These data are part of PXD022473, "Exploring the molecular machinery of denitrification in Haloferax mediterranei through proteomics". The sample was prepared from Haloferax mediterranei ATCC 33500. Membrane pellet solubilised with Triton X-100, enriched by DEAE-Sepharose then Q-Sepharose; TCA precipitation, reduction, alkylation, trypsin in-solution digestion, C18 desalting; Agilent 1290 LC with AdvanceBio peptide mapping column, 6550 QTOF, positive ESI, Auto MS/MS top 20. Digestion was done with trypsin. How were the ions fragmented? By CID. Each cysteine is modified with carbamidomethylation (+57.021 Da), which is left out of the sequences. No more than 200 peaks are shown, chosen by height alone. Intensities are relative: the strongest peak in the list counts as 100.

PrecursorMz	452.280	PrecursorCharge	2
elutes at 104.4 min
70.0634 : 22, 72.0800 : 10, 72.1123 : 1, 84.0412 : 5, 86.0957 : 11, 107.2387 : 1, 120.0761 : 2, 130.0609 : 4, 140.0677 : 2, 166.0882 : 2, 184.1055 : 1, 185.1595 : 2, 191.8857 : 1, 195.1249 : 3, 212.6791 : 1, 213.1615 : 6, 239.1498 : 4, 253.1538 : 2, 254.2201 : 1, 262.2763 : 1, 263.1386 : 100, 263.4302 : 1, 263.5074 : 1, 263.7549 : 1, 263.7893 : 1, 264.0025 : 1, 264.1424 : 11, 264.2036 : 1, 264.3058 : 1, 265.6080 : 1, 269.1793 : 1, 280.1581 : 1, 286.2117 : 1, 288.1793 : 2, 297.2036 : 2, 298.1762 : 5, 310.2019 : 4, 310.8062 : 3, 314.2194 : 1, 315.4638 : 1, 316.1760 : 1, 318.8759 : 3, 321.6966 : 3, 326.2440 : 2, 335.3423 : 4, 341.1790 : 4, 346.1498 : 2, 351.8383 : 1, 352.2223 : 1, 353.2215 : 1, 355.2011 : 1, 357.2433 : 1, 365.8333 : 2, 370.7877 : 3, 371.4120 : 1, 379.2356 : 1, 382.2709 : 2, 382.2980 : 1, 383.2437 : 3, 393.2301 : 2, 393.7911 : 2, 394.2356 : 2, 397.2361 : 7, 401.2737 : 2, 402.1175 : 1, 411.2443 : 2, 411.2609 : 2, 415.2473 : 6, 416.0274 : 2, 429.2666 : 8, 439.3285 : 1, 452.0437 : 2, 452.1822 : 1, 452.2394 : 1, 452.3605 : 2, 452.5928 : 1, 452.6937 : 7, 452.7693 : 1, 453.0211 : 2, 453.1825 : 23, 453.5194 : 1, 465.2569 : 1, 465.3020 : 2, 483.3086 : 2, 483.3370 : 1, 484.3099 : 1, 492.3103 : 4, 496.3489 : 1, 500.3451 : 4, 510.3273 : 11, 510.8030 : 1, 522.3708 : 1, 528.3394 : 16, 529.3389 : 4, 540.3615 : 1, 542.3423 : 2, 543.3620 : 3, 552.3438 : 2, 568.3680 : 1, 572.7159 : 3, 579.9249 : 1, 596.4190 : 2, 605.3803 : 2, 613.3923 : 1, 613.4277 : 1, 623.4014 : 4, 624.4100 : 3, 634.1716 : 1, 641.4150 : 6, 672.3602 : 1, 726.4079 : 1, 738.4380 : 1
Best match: VLTTLIPF - very likely
PTMs: none
Elemental formula: C45H74N8O11
Calculated mass: 902.5477 Da
Matched intensity: 51%
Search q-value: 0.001
Order taken from the database: V1-L2
Fragment annotation: P immonium at 70.0634, V immonium at 72.0800, L/I immonium at 86.0957, y1+ at 166.0882, b2+ at 213.1615, y2+ at 263.1386, a3+ at 286.2117, b4+ at 415.2473, a5+ at 500.3451, b5-H2O+ at 510.3273, b5+ at 528.3394, b5+ isotope at 529.3389, a6+ at 613.4277, b6-H2O+ at 623.4014, b6-H2O+ isotope at 624.4100, b6+ at 641.4150